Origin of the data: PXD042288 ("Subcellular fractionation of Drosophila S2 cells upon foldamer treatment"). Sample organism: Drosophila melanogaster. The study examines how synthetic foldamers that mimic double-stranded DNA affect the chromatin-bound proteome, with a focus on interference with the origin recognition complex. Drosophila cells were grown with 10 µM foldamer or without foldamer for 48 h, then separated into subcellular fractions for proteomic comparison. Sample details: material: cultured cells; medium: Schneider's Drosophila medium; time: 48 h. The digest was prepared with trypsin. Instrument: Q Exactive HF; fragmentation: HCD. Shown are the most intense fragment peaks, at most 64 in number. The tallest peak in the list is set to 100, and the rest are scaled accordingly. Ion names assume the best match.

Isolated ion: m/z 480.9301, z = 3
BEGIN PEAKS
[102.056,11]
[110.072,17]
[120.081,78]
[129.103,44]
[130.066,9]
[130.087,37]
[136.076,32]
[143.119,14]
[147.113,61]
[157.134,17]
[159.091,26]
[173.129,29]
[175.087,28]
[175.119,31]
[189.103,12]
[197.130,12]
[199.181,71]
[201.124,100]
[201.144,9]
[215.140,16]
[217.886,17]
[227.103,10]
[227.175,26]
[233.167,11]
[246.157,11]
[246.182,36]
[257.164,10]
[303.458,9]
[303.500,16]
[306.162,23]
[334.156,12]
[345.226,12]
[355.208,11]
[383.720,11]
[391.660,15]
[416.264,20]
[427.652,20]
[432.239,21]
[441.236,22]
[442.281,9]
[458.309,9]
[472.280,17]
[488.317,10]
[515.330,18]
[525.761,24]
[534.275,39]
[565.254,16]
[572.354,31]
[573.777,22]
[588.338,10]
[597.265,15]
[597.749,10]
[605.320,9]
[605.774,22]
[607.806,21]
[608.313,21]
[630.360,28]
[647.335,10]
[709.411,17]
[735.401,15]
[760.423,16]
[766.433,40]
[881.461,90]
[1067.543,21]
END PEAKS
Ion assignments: y8 = 881.461, F immonium = 120.081, a2 = 199.181, y7 = 766.433, y9 2+ = 534.275, y1 = 175.119, y5 = 572.354, b2 = 227.175, W immonium = 159.091, y9-NH3 2+ = 525.761, y8 2+ = 441.236, y9 = 1067.543, y10 2+ 13C = 608.313, y10 2+ = 607.806, y6 = 709.411, H immonium = 110.072, y3 = 345.226, y7 2+ = 383.720, y6 2+ = 355.208, y4 = 458.309
Candidate: ILFWDGHNLGLR (firm, 99%)
Modifications: none; Molecular formula: C68H101N19O16; Calculated monoisotopic mass: 1439.7674 Da; Error: +0.8 ppm; Share of listed intensity explained: 41%; Backbone bonds with an ion: 9 of 11; Protein: Dual E2 ubiquitin-conjugating enzyme/E3 ubiquitin-protein ligase BIRC6 (Bruce, A0A0B4KG50); Taxon: Drosophila melanogaster; Neutral mass: 1439.768 Da; Order not fixed by the main ion series: G10-L11